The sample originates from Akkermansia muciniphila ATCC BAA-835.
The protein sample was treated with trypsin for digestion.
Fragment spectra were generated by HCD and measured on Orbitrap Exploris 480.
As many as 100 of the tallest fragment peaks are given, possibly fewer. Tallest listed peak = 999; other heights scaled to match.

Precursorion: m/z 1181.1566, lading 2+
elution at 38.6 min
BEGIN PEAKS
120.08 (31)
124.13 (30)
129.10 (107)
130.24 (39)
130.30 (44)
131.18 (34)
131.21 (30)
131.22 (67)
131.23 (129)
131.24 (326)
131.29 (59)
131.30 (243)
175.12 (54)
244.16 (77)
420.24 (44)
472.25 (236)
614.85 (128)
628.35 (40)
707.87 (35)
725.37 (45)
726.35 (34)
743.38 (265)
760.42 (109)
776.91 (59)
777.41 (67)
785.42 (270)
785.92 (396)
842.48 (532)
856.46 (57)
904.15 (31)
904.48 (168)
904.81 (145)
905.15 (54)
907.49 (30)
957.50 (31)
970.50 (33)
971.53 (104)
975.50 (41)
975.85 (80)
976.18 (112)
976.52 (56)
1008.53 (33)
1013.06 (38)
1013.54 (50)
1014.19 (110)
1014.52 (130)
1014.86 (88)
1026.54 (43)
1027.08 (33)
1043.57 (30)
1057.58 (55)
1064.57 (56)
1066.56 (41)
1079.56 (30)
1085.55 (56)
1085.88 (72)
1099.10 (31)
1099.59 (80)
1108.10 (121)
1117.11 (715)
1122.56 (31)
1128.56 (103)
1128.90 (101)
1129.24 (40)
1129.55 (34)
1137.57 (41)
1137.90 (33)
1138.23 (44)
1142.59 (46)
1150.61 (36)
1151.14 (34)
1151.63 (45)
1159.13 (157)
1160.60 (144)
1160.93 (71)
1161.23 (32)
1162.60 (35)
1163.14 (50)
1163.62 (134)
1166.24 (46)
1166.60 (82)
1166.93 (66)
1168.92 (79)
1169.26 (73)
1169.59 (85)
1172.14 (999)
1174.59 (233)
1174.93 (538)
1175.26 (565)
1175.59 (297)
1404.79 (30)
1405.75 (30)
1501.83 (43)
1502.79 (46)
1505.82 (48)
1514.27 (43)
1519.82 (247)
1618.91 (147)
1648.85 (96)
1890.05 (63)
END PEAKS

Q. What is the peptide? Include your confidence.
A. LRSDRDLPQPILDFFKTATK
Probability: 0.99

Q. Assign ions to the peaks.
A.
- p-H2O++, 1172.14
- y7, 842.48
- b6, 743.38
- b13, 1519.82
- b4, 472.25
- y14, 1618.91
- b10-H2O, 1160.60
- b19++, 1108.10
- b13++, 760.42
- y1-H2O, 129.10
- b16++, 971.53
- b19-NH3++, 1099.59
- y16, 1890.05
- b7, 856.46
- b18++, 1057.58
- b17-NH3++, 1013.54
- y13, 1505.82
- b13-NH3, 1502.79
- b6-H2O, 725.37
- y4, 420.24
- b13-H2O, 1501.83
- b5, 628.35
- b17-H2O++, 1013.06
- b6-NH3, 726.35
- b19-H2O++, 1099.10
- y8, 957.50
- F immonium, 120.08
- b12, 1404.79
- b15++, 907.49

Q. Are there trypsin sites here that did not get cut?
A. Yes; the enzyme missed 3, after R2, R5 and K16.

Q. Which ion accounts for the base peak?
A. What appears at m/z 1172.14 is p-H2O++, namely the whole peptide after loss of water.

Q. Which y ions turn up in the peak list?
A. y4, y7, y8, y13, y14 and y16.

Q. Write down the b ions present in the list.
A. b4, b5, b6, b7, b12, b13, b15, b16, b18 and b19.